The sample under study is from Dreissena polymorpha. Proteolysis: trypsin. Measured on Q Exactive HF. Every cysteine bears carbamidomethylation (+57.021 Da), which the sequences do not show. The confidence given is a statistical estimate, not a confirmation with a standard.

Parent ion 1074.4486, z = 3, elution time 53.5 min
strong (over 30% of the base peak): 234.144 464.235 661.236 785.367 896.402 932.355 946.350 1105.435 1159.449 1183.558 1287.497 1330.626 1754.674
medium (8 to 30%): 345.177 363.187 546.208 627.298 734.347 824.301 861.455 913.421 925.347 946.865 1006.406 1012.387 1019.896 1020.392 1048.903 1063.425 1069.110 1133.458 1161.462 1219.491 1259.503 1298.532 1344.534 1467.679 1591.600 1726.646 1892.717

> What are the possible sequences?
NCRDDYTSFQGSCYHFGNVQGTYTESK [99%]

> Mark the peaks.
y2	234.14
y3-H2O	345.18
y3	363.19
y4	464.24
b4	546.21
y5	627.30
b5	661.24
y13++	734.35
y7	785.37
b6	824.30
y8-NH3	896.40
y8	913.42
b7	925.35
b15++	946.35
b8	1012.39
b16++	1019.90
b16++ 13C	1020.39
b18++	1105.44
b9	1159.45
y11	1183.56
a10	1259.50
b10	1287.50
y12	1330.63
b11	1344.53
y13	1467.68
b13	1591.60
b14	1754.67

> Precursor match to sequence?
That is an error of -0.3 ppm, since the calculated m/z is 1074.4490.

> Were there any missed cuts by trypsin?
n = 1; after R3.

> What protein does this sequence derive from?
C-type lectin domain-containing protein (DPMN_160542, A0A9D4ENN9), residues 333 to 359.

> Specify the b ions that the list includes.
b4, b5, b6, b7, b8, b9, b10, b11, b13, b14, b15, b16 and b18.